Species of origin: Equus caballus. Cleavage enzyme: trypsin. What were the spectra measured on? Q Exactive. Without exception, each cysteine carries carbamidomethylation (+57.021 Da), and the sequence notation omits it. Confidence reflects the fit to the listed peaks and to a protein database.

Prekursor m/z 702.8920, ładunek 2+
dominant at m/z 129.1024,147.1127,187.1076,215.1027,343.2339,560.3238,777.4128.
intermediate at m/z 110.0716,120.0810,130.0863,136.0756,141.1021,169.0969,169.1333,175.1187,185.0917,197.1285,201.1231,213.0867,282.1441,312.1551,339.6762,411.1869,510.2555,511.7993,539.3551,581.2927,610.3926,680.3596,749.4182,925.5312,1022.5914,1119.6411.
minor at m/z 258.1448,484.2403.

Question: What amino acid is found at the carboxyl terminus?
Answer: Residue: lysine (K).

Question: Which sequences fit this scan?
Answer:
1) DVAPPSEVAPVPVK [very strong, 99%]

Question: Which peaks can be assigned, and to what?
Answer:
187.1076 → a2
343.2339 → y3
215.1027 → b2
147.1127 → y1
560.3238 → y11^2
129.1024 → y1-H2O
581.2927 → int PPSEVA
169.1333 → int PV-CO
130.0863 → y1-NH3
1022.5914 → y10
141.1021 → int AP-CO
1119.6411 → y11
197.1285 → int PV
511.7993 → y10^2
185.0917 → int PS
169.0969 → int AP
411.1869 → int PPSE
925.5312 → y9
539.3551 → y5
510.2555 → int PPSEV
282.1441 → int PPS
610.3926 → y6
484.2403 → int PSEVA
258.1448 → a3